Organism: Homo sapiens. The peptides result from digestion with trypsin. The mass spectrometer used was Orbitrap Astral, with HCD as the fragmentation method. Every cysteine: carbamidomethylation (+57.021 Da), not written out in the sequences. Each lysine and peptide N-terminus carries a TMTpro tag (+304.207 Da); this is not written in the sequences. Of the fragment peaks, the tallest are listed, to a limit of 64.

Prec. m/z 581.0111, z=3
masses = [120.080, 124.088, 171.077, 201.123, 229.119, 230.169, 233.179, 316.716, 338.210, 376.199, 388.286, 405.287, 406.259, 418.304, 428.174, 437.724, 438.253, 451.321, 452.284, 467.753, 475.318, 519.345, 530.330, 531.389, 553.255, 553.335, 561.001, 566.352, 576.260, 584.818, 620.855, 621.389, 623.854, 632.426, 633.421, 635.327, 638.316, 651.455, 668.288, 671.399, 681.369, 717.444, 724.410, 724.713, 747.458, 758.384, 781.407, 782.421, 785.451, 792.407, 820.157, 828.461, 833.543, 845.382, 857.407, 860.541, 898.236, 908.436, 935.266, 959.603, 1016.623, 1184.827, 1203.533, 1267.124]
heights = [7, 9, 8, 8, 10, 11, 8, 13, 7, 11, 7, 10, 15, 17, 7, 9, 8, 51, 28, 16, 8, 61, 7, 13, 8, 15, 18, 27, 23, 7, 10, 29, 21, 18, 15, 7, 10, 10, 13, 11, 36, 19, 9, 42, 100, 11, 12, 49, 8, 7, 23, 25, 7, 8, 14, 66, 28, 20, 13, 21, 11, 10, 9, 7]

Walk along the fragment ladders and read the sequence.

Precursor record: m/z 581.0111 | charge 3+ | neutral mass 1740.011 Da.

y ions: C-terminus first, starting mass water plus a proton (19.018):
y1 451.321: +432.303 = K(+304.21)
y2 566.352: +115.031 = D
y3 681.369: +115.017 = D
y4 782.421: +101.052 = T
Final y -> MH+: 958.60 = a stretch of undetermined residues

Starting from a proton (1.007), the b series reads from the N-terminus:
b1 406.259: +405.252 = T with the terminal +304.21
b2 519.345: +113.086 = L/I
b3 632.426: +113.081 = L/I
b4 747.458: +115.032 = D
b5 860.541: +113.083 = L/I
b6 959.603: +99.062 = V

Peptide: TLIDLVTDDK | calculated mass: 1740.017 Da. Note that the steps do not separate L from I.

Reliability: 99%
Ion assignments: 406.259: b1+, 451.321: y1+, 519.345: b2+, 566.352: y2+, 632.426: b3+, 681.369: y3+, 747.458: b4+, 782.421: y4+, 860.541: b5+, 959.603: b6+